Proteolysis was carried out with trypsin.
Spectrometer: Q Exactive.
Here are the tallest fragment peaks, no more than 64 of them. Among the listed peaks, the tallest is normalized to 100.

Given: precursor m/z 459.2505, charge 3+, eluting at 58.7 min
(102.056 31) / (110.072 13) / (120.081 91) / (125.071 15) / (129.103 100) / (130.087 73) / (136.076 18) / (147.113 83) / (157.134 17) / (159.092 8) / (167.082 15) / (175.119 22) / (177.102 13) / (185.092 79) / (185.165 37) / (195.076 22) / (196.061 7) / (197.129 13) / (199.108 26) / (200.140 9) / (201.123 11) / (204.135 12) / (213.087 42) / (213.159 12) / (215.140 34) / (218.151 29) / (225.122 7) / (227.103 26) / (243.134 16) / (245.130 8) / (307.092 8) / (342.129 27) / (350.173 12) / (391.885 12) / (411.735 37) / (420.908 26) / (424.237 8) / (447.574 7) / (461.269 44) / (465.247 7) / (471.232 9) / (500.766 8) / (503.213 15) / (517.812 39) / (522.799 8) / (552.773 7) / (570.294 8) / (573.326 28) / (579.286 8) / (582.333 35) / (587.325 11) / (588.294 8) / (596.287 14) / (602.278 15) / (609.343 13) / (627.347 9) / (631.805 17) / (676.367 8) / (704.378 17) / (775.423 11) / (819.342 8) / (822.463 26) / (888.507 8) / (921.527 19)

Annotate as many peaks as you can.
{"147.113": "y1 +K", "218.151": "y2 +A", "609.343": "y5 +PFF", "822.463": "y7 +GR", "411.735": "y7++", "921.527": "y8 +V", "461.269": "y8++", "517.812": "y9++ +L", "582.333": "y10++ +E", "420.908": "y11+++ +P", "213.087": "b2 +DP", "342.129": "b3 +E", "129.103": "y1-H2O", "130.087": "y1-NH3", "200.140": "y2-H2O", "201.123": "y2-NH3", "573.326": "y10-H2O++", "195.076": "b2-H2O", "185.092": "a2", "185.165": "LV-CO internal", "199.108": "PE-CO internal", "213.159": "LV internal", "215.140": "EL-CO internal", "225.122": "EL-H2O internal", "227.103": "PE internal", "243.134": "EL internal", "245.130": "PF internal", "102.056": "imm(E)", "120.081": "imm(F)"}

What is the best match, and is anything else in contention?
* DPELVGRPFFAK (99%)